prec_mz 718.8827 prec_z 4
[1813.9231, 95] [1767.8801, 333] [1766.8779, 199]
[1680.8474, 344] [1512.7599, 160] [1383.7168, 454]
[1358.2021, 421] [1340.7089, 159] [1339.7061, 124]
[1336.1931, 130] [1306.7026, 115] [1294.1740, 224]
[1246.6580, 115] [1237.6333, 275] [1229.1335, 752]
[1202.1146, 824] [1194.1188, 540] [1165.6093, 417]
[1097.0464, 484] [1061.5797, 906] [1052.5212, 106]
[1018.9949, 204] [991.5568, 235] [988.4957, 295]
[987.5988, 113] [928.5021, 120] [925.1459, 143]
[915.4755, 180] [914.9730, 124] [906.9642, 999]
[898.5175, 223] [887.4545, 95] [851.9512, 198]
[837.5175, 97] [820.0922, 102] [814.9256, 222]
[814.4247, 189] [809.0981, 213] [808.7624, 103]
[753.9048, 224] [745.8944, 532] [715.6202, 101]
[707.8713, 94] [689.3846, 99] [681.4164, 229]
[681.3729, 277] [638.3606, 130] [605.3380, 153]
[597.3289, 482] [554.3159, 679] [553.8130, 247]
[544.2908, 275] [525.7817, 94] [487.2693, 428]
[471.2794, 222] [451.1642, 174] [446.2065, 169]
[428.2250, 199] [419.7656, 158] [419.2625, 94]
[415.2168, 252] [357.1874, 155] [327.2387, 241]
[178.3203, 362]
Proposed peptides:
1. VPLC[+57.0215]GLIAGYNAHEAPSGPDRLPALQR 90%
Calculated mass: 2871.4814 Da
Error: +7.1 ppm
Intensity explained: 66%
Bond coverage: 19 of 26
Marked peaks: z17(2+) = 906.9642, c10 = 1061.5797, z23(2+) = 1194.1188, z14(2+) = 745.8944, c21(2+) = 1097.0464, z11(2+) = 597.3289, c13 = 1383.7168, c4 = 487.2693, c26(2+) = 1358.2021, z22(2+) = 1165.6093, c16 = 1680.8474, c17 = 1767.8801, z18(2+) = 988.4957, z13(2+) = 681.3729, c5 = 544.2908, c24(2+) = 1237.6333, z10(2+) = 553.8130, c3 = 327.2387, z6 = 681.4164, y14(2+) = 753.9048, c25(2+) = 1294.1740, c9 = 898.5175, z4 = 471.2794, z15(2+)+i = 814.9256, c20(2+) = 1018.9949, c17-H = 1766.8779, z15(2+) = 814.4247, y17(2+)+i = 915.4755, c14 = 1512.7599, y11(2+) = 605.3380, y26(3+) = 925.1459, y17(2+) = 914.9730, c12 = 1246.6580, z20(2+) = 1052.5212, y13(2+) = 689.3846, z7 = 837.5175, z17+H = 1813.9231, z25(3+) = 887.4545, z7(2+) = 419.2625

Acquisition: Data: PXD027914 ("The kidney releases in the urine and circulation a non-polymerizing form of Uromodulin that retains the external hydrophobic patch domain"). Experimental condition: organism: Homo sapiens; method: Orbitrap Fusion Lumos, trypsin digest, EThcD. The digesting enzyme was trypsin. Fragmentation mode: EThcD.